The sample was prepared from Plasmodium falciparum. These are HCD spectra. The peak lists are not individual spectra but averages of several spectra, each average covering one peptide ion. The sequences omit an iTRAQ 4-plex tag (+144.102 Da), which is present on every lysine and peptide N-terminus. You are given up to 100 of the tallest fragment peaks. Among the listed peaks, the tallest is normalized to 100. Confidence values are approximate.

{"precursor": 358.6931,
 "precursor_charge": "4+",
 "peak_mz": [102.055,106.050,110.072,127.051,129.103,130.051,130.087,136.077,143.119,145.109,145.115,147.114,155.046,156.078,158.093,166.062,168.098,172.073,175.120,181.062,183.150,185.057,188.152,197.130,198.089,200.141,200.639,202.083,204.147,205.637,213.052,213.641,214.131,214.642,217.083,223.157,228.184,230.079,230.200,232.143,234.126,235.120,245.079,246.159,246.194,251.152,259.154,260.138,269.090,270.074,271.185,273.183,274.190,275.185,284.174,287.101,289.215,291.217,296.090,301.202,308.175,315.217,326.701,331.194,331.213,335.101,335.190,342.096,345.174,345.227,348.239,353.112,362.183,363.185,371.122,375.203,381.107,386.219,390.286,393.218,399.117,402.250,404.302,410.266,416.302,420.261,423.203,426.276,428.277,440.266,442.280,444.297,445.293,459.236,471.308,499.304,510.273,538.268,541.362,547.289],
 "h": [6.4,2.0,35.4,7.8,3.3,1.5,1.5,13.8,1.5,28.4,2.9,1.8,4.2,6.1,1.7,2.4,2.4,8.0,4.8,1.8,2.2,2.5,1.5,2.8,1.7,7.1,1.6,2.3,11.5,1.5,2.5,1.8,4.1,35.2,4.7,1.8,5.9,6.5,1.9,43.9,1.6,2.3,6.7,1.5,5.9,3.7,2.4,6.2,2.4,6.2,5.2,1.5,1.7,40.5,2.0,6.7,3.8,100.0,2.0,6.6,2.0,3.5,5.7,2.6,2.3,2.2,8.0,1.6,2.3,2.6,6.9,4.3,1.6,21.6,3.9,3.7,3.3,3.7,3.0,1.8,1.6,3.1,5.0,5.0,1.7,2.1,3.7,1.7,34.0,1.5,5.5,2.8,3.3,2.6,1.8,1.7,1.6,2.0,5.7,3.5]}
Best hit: SMIGNDELHK
Estimated confidence: 99%
Mods: only the fixed ones
Elemental formula: C55[13C]6H102N16[15N]2O19S
Bond coverage: 6 of 9
Species: Plasmodium falciparum
Fragment annotation:
102.055	imm(E)
110.072	imm(H)
145.109	whole tag
172.073	int(GN)
202.083	int(ND-CO)
204.147	a1
214.642	y2 2+
217.083	int(DE-CO)
223.157	int(LH-CO)
230.079	int(ND)
232.143	b1
245.079	int(DE)
251.152	int(LH)
271.185	y3 2+
274.190	y1-NH3
287.101	int(GND)
291.217	y1
326.701	y4-H2O 2+
335.190	a2
345.174	b2-H2O
363.185	b2
393.218	y5 2+
410.266	y2-H2O
428.277	y2
541.362	y3